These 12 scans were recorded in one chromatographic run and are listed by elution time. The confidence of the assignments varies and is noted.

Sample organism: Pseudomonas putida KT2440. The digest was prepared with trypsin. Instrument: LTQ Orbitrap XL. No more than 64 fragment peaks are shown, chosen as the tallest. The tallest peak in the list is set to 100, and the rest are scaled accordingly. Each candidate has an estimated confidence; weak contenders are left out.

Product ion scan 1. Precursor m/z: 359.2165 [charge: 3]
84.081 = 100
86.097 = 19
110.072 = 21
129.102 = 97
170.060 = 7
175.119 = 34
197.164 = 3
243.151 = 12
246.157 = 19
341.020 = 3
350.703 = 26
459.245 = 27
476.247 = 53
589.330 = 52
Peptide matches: no peptide assigned

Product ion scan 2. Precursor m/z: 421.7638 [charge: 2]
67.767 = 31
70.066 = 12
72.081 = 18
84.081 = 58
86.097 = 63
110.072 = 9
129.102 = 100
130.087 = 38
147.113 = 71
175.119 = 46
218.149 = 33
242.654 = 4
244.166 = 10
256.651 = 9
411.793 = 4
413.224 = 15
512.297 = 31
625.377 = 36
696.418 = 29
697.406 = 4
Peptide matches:
- RQQVLAK | 70%
Peak annotations:
72.081,V immonium
84.081,K-NH3 immonium
86.097,L/I immonium
129.102,y_1-H2O
130.087,y_1-NH3
147.113,y_1
218.149,y_2
256.651,b_4++
413.224,b_3
512.297,b_4
625.377,b_5
696.418,b_6

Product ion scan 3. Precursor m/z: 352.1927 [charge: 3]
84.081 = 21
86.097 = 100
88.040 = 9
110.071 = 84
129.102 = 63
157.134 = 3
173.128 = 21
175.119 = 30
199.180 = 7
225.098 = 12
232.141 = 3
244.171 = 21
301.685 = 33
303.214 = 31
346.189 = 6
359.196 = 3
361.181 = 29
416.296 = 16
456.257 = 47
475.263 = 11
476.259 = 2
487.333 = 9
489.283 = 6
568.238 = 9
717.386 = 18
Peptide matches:
- SHISPTEKR | 65%
Peak annotations:
84.081,K-NH3 immonium
86.097,L/I immonium
110.071,H immonium
175.119,y_1
225.098,b_2
303.214,y_2
346.189,prec-H2O+++
359.196,y_6++
475.263,y_8-H2O++
717.386,y_6

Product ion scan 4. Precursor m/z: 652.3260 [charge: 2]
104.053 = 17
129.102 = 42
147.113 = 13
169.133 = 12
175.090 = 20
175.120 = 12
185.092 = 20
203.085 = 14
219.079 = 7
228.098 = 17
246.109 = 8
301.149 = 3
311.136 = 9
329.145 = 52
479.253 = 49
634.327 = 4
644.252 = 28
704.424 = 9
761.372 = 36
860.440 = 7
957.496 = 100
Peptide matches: not identified

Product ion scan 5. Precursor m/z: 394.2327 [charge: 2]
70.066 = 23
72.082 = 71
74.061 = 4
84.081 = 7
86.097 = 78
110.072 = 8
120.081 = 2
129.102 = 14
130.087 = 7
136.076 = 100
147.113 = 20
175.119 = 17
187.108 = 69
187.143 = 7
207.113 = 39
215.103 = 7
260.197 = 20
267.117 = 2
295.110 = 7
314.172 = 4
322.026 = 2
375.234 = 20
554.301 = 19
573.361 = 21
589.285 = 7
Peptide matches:
- DVVDVIK | 65%
- DVELAIK | 5%
The evidence is split between these peptides.
Peak annotations, taking the likeliest candidate:
72.082,V immonium
84.081,K-NH3 immonium
86.097,L/I immonium
129.102,y_1-H2O
130.087,y_1-NH3
147.113,y_1
187.108,a_2
215.103,b_2
260.197,y_2
314.172,b_3
573.361,y_5

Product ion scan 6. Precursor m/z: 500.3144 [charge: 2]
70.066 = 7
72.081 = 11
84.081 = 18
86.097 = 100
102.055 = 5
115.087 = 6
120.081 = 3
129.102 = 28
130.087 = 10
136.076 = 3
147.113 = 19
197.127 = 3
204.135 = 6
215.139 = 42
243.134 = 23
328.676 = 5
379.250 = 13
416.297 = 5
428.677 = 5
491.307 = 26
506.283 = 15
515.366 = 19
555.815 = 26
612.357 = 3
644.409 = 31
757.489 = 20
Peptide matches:
- ELLEVIRK | 90%
Bond coverage: 5 of 7
Organism: Pseudomonas putida
Peak annotations:
72.081,V immonium
84.081,K-NH3 immonium
86.097,L/I immonium
102.055,a_1
129.102,y_1-H2O
130.087,y_1-NH3
147.113,y_1
215.139,a_2
243.134,b_2
379.250,y_6++
416.297,y_3
491.307,prec-H2O++
515.366,y_4
644.409,y_5
757.489,y_6

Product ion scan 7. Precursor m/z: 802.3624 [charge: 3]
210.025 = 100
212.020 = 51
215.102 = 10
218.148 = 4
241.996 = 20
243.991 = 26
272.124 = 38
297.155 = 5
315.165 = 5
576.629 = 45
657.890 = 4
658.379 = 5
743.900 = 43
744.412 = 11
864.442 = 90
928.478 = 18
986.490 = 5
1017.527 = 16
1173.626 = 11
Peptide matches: no peptide assigned

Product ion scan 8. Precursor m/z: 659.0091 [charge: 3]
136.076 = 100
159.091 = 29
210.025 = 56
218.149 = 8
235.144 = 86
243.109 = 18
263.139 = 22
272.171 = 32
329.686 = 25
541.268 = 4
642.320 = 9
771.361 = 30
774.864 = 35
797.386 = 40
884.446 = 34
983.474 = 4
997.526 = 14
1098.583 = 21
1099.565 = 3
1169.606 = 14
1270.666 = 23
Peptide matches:
- VYNQSLTATLIETHGEAK | 98%
Bond coverage: 10 of 17
Organism: Pseudomonas putida
Peak annotations:
136.076,Y immonium
218.149,y_2
235.144,a_2
243.109,int NQ
263.139,b_2
541.268,y_5
642.320,y_6
771.361,y_7
884.446,y_8
997.526,y_9
1098.583,y_10
1169.606,y_11
1270.666,y_12

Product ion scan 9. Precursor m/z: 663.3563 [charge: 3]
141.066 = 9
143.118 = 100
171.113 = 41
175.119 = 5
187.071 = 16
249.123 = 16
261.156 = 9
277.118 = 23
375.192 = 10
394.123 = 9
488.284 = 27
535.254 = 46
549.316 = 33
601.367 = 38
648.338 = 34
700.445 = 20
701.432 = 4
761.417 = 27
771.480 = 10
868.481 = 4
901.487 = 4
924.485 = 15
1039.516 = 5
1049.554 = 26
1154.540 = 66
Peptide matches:
- ADGSIIRFDGNAAVLLNNK | 90%
Bond coverage: 7 of 18
Organism: Pseudomonas putida
Peak annotations:
187.071,b_2
261.156,y_2
375.192,y_3
488.284,y_4
601.367,y_5
700.445,y_6
771.480,y_7
901.487,y_17++

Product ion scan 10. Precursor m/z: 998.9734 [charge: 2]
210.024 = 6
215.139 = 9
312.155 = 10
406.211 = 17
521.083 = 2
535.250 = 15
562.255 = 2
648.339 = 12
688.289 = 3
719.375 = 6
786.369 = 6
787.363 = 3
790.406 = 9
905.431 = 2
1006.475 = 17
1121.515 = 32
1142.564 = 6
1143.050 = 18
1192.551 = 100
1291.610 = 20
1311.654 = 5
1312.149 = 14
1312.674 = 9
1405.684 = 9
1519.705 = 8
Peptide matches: unknown
Several fragments fit a peptide of similar m/z: ELSFNNVADTDAALEC(cam)VK [z=2] - y_3 406.211, y_5 648.339, y_6 719.375, y_10 1121.515, y_11 1192.551, y_14 1519.705

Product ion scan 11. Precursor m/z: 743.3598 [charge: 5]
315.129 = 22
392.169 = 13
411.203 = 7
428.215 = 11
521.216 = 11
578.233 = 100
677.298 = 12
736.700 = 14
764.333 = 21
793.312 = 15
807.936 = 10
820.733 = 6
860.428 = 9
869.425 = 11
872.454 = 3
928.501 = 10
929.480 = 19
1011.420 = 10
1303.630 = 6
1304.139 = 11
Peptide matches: none found

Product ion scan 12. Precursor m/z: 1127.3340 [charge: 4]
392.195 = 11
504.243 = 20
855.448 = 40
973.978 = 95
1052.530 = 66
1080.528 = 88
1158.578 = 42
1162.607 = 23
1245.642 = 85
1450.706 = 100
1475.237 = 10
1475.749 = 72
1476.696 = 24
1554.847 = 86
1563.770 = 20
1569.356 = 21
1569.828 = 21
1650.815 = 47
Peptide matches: no reliable match